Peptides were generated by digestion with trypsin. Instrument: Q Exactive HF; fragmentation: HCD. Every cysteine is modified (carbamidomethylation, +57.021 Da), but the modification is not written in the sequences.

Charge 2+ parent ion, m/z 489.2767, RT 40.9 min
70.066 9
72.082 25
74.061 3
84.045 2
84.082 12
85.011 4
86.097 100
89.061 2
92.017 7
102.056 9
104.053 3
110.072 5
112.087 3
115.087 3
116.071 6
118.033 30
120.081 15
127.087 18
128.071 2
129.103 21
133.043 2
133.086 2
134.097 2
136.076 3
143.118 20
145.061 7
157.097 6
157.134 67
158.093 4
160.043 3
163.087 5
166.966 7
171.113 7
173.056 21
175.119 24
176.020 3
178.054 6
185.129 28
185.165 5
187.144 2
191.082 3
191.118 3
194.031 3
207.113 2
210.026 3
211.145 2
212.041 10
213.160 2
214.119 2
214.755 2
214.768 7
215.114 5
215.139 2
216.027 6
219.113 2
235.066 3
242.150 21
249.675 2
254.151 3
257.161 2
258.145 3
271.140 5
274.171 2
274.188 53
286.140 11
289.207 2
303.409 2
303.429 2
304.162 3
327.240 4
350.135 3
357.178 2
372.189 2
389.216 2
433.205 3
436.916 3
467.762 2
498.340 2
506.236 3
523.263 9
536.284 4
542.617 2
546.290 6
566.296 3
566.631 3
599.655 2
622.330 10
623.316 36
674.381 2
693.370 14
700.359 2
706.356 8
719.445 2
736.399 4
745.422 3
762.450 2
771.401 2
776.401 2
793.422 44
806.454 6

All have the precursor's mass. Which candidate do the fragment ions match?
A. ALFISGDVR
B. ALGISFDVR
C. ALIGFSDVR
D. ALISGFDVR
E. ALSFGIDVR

(B)
Matched b and y fragment ions: 5 for A, 9 for B, 6 for C, 6 for D and 5 for E.

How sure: very strong, 99%
Explained peaks:
m/z 86.10: imm. L/I
m/z 157.13: a(2)
m/z 274.19: y(2)
m/z 793.42: y(7)
m/z 623.32: y(5)
m/z 185.13: b(2)
m/z 72.08: imm. V
m/z 175.12: y(1)
m/z 242.15: b(3)
m/z 143.12: internal LG-CO
m/z 120.08: imm. F
m/z 171.11: internal LG
m/z 736.40: y(6)
m/z 158.09: y(1)-NH3
m/z 536.28: y(4)
m/z 350.14: internal SFD
m/z 112.09: imm. R-NH3
m/z 258.15: internal GIS
m/z 389.22: y(3)
m/z 372.19: y(3)-NH3
m/z 257.16: y(2)-NH3
m/z 776.40: y(7)-NH3